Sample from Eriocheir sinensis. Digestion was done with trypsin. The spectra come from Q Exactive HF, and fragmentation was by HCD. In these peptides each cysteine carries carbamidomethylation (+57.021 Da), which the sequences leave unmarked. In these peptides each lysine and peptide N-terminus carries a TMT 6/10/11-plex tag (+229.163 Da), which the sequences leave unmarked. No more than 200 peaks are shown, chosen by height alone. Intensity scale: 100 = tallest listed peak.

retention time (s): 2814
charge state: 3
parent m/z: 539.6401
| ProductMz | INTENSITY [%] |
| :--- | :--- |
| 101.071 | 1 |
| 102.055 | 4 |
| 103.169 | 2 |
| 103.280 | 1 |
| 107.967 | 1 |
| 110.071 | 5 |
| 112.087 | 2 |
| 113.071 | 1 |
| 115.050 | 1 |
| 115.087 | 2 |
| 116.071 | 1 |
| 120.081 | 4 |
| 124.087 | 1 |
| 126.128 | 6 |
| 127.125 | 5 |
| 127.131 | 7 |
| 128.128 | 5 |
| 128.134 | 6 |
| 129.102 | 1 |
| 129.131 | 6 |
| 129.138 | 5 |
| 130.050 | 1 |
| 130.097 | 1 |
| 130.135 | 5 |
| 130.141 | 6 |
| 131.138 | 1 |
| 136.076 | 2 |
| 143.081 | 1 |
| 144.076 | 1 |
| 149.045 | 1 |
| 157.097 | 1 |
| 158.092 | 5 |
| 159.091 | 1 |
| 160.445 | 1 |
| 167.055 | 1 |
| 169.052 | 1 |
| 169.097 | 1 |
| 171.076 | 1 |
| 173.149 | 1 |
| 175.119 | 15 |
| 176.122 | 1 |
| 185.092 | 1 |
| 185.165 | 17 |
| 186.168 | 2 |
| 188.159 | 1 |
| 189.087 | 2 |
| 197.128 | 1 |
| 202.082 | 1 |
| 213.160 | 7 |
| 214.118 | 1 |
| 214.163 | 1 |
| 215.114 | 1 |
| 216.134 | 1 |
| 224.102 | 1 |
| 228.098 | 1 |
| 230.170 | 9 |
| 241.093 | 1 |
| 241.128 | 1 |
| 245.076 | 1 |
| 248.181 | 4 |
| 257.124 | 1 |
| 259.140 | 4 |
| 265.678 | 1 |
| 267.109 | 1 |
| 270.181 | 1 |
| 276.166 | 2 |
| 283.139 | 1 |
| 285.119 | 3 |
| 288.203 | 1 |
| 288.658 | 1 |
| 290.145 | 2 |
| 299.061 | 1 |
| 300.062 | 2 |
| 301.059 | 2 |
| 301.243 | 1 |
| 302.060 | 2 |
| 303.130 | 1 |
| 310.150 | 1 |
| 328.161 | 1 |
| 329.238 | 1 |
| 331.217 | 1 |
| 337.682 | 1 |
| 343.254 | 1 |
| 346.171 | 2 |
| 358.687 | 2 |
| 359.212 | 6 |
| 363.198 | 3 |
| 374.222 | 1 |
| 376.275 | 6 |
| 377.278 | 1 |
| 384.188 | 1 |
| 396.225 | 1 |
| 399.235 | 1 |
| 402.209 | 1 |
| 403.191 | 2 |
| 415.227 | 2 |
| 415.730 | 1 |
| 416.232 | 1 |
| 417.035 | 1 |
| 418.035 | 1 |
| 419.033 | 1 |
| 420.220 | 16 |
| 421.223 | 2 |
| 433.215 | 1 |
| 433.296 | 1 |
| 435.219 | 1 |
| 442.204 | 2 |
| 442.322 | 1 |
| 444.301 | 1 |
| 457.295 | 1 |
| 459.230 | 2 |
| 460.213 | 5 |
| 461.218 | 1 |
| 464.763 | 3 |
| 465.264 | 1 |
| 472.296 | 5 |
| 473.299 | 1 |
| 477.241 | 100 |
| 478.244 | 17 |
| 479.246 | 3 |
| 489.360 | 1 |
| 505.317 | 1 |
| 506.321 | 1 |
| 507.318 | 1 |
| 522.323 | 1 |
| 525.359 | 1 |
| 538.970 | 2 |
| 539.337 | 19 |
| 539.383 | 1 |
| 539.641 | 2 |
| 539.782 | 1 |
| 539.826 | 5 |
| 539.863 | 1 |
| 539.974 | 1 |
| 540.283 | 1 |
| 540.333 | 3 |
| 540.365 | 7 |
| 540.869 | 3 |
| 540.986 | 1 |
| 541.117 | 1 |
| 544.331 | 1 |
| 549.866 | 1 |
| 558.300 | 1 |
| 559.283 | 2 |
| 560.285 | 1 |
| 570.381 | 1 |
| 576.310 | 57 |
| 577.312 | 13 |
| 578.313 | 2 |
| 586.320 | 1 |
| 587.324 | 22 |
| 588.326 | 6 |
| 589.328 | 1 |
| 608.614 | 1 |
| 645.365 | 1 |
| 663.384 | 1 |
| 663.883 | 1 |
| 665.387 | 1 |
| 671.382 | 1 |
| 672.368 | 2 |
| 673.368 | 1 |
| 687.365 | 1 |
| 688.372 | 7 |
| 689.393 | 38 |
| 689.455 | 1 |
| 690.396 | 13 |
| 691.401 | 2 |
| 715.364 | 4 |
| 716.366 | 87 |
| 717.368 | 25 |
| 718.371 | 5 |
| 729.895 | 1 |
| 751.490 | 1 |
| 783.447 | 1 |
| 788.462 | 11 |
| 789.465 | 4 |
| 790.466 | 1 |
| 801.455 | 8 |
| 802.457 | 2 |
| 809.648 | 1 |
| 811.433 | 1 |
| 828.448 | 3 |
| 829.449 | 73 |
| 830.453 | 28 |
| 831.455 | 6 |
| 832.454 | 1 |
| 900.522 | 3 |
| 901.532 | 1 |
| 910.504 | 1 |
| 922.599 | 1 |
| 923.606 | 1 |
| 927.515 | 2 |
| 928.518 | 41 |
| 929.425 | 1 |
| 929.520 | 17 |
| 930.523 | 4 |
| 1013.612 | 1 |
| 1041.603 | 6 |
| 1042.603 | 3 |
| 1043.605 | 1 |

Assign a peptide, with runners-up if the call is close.
#1 EIDEIVLVGGSTR, probability 99%

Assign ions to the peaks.
102.055: imm. E, 112.087: imm. R-NH3, 115.050: int. GG, 126.128: reporter ion, 127.125: reporter ion, 127.131: reporter ion, 128.128: reporter ion, 128.134: reporter ion, 129.102: int. VG-CO, 129.131: reporter ion, 129.138: reporter ion, 130.135: reporter ion, 130.141: reporter ion, 131.138: reporter ion, 157.097: int. VG, 158.092: y_1-NH3, 171.076: int. ST-H2O, 175.119: y_1, 176.122: y_1 13C, 185.165: int. IV-CO, 186.168: int. IV-CO 13C, 189.087: int. ST, 202.082: int. GGS, 213.160: int. IV, 214.118: int. VGG, 214.163: int. IV 13C, 230.170: intact tag, 245.076: int. DE, 259.140: y_2-NH3, 270.181: int. LVG, 276.166: y_2, 288.658: y_6++, 303.130: int. GGST, 331.217: a_1, 346.171: y_3-NH3, 359.212: b_1, 363.198: y_3, 402.209: y_4-H2O, 403.191: y_4-NH3, 420.220: y_4, 421.223: y_4 13C, 444.301: a_2, 459.230: y_5-H2O, 460.213: y_5-NH3, 461.218: y_5-NH3 13C, 472.296: b_2, 473.299: b_2 13C, 477.241: y_5, 478.244: y_5 13C, 479.246: y_5 13C2, 539.641: precursor+++, 558.300: y_6-H2O, 559.283: y_6-NH3, 560.285: y_6-NH3 13C, 576.310: y_6, 577.312: y_6 13C, 578.313: y_6 13C2, 587.324: b_3, 588.326: b_3 13C, 589.328: b_3 13C2, 671.382: y_7-H2O, 672.368: y_7-NH3, 673.368: y_7-NH3 13C, 688.372: a_4, 689.393: y_7, 690.396: y_7 13C, 691.401: y_7 13C2, 716.366: b_4, 717.368: b_4 13C, 718.371: b_4 13C2, 788.462: y_8, 789.465: y_8 13C, 790.466: y_8 13C2, 801.455: a_5, 802.457: a_5 13C, 811.433: b_5-H2O, 829.449: b_5, 830.453: b_5 13C, 831.455: b_5 13C2, 832.454: b_5 13C3, 900.522: a_6, 901.532: a_6 13C, 910.504: b_6-H2O, 928.518: b_6, 929.520: b_6 13C, 930.523: b_6 13C2, 1013.612: a_7, 1041.603: b_7, 1042.603: b_7 13C, 1043.605: b_7 13C2